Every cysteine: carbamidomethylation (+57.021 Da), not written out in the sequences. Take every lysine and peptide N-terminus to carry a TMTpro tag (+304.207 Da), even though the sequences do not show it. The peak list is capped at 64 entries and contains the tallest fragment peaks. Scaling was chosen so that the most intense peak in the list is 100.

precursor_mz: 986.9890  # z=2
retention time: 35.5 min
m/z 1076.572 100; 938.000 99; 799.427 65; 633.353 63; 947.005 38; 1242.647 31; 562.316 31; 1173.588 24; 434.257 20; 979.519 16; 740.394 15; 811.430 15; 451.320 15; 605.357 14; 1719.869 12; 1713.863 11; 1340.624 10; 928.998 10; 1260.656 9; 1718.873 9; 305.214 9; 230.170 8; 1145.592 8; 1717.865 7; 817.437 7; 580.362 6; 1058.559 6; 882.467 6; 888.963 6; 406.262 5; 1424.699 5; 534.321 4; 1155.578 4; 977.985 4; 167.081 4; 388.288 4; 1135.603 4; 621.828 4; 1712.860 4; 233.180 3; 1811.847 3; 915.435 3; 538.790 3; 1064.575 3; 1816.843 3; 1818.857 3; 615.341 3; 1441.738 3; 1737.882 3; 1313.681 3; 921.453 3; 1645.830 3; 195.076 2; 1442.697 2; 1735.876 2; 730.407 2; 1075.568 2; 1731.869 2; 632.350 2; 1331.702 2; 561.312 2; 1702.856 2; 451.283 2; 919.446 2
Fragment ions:
ion	m/z
y1 +K	451.320
y2 +E	580.362
y3 +C	740.394
y4 +A	811.430
y5 +A	882.467
y6 +P	979.519
y7 +P	1076.572
y7²⁺	538.790
y9 +PS[+79.9663]	1340.624
b1 +E	434.257
b2 +Q	562.316
b3 +A	633.353
b4 +P	730.407
y7-H2O	1058.559
y8-H3PO4	1145.592
y9-H3PO4	1242.647
y9-H3PO4²⁺	621.828
y10-H3PO4	1313.681
y11-H3PO4	1441.738
b3-H2O	615.341
b5-H3PO4	799.427
b8-H3PO4	1064.575
b9-H3PO4	1135.603
a1	406.262
a2	534.321
a3	605.357
parent-H3PO4²⁺	938.000
parent-H2O²⁺	977.985
intact tag	305.214
Peptide: EQAPS[+79.9663]PPAACEK
Assignment confidence: 99%
PTMs: phosphorylation on S5
Molecular formula: C69[13C]14H136N17[15N]4O29PS
Calculated monoisotopic mass: 1971.9622 Da
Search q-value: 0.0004
Species: Homo sapiens
Neutral mass: 1971.963 Da

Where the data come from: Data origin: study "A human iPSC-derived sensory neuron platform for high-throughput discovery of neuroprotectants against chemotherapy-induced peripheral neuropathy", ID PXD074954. The biological material was derived from Homo sapiens. Digest: trypsin. Data were collected with HCD fragmentation on Orbitrap Ascend.